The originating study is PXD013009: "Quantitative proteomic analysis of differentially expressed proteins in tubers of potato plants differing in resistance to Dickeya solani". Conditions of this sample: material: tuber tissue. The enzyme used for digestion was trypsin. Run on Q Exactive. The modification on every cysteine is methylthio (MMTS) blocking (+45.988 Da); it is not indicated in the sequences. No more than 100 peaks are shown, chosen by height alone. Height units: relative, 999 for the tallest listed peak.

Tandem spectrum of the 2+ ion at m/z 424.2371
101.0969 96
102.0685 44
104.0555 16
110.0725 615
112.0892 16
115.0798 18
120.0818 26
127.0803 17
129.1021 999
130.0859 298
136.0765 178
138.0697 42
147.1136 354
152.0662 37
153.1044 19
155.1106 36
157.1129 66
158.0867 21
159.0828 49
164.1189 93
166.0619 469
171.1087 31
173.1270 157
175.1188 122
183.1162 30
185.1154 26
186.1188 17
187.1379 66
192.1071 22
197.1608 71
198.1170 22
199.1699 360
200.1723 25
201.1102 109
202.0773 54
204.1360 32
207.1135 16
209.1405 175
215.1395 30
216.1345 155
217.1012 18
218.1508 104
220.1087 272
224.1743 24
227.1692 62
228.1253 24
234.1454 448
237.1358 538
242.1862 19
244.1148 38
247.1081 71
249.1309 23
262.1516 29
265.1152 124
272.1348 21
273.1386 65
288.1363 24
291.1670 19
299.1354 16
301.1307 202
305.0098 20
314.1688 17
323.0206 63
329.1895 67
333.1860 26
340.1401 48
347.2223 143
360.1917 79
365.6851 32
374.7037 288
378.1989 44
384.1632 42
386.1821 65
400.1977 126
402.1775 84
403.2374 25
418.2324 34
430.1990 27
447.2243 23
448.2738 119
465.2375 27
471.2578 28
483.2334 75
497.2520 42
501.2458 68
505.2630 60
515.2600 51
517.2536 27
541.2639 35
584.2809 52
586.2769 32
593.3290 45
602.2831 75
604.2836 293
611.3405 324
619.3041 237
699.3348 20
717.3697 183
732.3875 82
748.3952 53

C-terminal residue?
It is lysine (K).

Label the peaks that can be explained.
147.1136,y1
234.1454,y2
347.2223,y3
448.2738,y4
611.3405,y5
748.3952,y6
374.7037,y6^2
237.1358,b2
400.1977,b3
501.2458,b4
129.1021,y1-H2O
130.0859,y1-NH3
216.1345,y2-H2O
593.3290,y5-H2O
483.2334,b4-H2O
209.1405,a2
402.1775,HYT internal
465.2375,YTIS internal
515.2600,HYTI internal
110.0725,imm(H)
136.0765,imm(Y)

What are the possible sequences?
* VHYTISK (confidence 99%)

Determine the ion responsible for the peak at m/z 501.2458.
mz=501.2458; ion=b4; description=the first 4 residues (VHYT), charge 1+

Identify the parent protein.
ATP synthase epsilon chain, mitochondrial (KY290_019362, A0ABQ7VGT9), residues 46 to 52 (shared; other genes: 3).

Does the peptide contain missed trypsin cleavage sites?
No, none.

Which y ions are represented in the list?
y1, y2, y3, y4, y5 and y6.